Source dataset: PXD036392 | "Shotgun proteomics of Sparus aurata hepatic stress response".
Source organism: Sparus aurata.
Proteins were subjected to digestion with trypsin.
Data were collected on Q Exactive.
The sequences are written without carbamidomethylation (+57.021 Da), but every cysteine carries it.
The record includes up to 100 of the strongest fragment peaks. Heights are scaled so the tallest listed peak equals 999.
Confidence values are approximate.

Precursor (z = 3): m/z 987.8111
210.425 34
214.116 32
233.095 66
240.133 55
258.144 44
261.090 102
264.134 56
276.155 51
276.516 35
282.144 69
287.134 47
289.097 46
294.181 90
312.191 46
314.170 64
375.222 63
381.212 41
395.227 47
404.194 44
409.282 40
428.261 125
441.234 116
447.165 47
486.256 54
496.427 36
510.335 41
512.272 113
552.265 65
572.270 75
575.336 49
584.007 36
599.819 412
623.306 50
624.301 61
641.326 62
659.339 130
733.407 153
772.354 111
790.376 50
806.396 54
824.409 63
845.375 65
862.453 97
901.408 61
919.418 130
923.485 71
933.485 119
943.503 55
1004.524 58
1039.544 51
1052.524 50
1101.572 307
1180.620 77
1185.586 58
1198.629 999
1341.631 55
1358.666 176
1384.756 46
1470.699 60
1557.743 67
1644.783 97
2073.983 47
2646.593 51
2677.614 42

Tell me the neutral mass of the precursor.
Multiplying (m/z − 1.00728) by 3 gives a neutral mass of 2960.411 Da.

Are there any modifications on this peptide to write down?
None to report.

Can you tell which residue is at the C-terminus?
K, that is, lysine.

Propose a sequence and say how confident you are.
- MEPTIEAFPTTVSAQCPPAAEGTSLVEK (confidence 99%)

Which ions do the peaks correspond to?
276.155: y2 +EK
375.222: y3 +V
575.336: y5 +SL
733.407: y7 +GT
862.453: y8 +E
933.485: y9 +A
1004.524: y10 +A
1101.572: y11 +P
1198.629: y12 +P
599.819: y12++
1358.666: y13 +C
1557.743: y15 +AQ
1644.783: y16 +S
261.090: b2 +ME
572.270: b5 +PTI
772.354: b7 +EA
919.418: b8 +F
258.144: y2-H2O
1180.620: y12-H2O
1341.631: y13-NH3
901.408: b8-H2O
233.095: a2
240.133: internal PAA
287.134: internal SAQ
289.097: internal QC
294.181: internal PTI-H2O
312.191: internal PTI
314.170: internal IEA
441.234: internal EPTI
447.165: internal SAQC
486.256: internal PTTVS
512.272: internal PTIEA
659.339: internal PTIEAF

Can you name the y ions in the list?
y2, y3, y5, y7, y8, y9, y10, y11, y12, y13, y15 and y16.

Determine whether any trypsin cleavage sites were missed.
No missed cleavages.

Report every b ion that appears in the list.
b2, b5, b7 and b8.